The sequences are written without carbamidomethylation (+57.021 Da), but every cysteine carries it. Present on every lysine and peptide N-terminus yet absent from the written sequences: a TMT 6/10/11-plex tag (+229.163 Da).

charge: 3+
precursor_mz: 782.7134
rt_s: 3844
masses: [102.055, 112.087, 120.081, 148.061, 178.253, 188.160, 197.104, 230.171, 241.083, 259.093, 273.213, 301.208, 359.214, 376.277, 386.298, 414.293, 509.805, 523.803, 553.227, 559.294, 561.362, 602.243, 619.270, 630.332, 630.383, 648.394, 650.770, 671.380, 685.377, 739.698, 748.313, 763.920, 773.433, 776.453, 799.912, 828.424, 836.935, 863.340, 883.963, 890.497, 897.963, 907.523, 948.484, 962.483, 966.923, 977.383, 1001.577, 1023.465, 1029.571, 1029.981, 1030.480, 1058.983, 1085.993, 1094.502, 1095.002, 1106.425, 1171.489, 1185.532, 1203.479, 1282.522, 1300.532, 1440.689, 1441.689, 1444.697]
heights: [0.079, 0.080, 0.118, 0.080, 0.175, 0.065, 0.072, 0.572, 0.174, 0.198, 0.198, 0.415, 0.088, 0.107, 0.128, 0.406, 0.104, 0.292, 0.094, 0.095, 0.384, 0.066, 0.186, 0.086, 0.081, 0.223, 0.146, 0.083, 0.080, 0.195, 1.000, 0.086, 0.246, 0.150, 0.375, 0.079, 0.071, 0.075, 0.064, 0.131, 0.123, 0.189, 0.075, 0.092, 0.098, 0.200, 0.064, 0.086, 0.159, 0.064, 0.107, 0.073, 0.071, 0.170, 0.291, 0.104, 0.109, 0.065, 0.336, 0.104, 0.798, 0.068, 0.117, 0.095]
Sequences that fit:
1. AIFSQNRPPENDGREEEE: very high, 99%
Formula: C95[13C]4H153N28[15N]O37 | Precursor error: +4.1 ppm | Intensity explained: 69% | Protein: Transcriptional regulator, AbrB family (Dhaf_1655, B8FPH6) | Protein positions: 62-79 | Species: Desulfitobacterium hafniense | Measured neutral mass: 2345.118 Da
Peak assignments:
y1 +E	148.061
y6	748.313
y7 +D	863.340
y8 +N	977.383
y9 +E	1106.425
y10 +P	1203.479
y10^2+	602.243
y11 +P	1300.532
y11^2+	650.770
y16^2+	966.923
y17^2+ +I	1023.465
b1 +A	301.208
b2 +I	414.293
b3 +F	561.362
b4 +S	648.394
b5 +Q	776.453
b6 +N	890.497
b7^2+ +R	523.803
b10^2+ +PPE	685.377
b12^2+ +ND	799.912
b13^2+ +G	828.424
y2-18	259.093
y11-18	1282.522
b4-18	630.383
b7-17	1029.571
b14-17^2+	897.963
b15-17^2+	962.483
a1	273.213
a2	386.298
internal PPEND	553.227
imm. E	102.055
imm. R-17	112.087
imm. F	120.081
tag ion	230.171

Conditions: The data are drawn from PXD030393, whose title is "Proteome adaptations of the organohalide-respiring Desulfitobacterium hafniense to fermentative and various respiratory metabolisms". Species of origin: Desulfitobacterium hafniense DCB-2. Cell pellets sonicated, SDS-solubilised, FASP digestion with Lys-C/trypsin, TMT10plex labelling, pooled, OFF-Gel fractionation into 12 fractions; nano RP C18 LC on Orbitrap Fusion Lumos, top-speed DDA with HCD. Experimental condition: strain: DCB-2; material: cells; extract: OFF-Gel peptide fraction; fraction: 01. The digesting enzyme was trypsin. Acquisition: HCD on Orbitrap Fusion Lumos.